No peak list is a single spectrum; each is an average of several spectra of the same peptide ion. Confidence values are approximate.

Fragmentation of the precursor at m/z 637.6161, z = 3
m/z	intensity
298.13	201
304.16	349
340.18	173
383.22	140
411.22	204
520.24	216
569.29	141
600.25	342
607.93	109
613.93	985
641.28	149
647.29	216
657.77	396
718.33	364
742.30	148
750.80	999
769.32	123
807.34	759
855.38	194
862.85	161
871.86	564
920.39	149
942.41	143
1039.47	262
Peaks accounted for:
mz,ion
304.16,y2 +ER
647.29,y5 +DID
718.33,y6 +A
855.38,y7 +H
942.41,y8 +S
1039.47,y9 +P
520.24,y9++
600.25,y10++ +C(cam)
657.77,y11++ +D
750.80,y12++ +W
807.34,y13++ +L
871.86,y14++ +E
920.39,y15++ +P
613.93,y15+++
298.13,b3 +APE
411.22,b4 +L
862.85,y14-H2O++
383.22,a4
340.18,internal-PEL
641.28,internal-PELWD
Best match: APELWDC(cam)PSHADIDER
How sure: high, 99%
Mods: carbamidomethylation on C7 | Molecular formula: C81H119N23O29S | Theoretical neutral mass: 1909.8265 Da | Explained intensity: 93% | Order not shown by the fragments: D12-D14, E15-R16

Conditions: Sample source (organism): Zea mays. Fragmented using CID.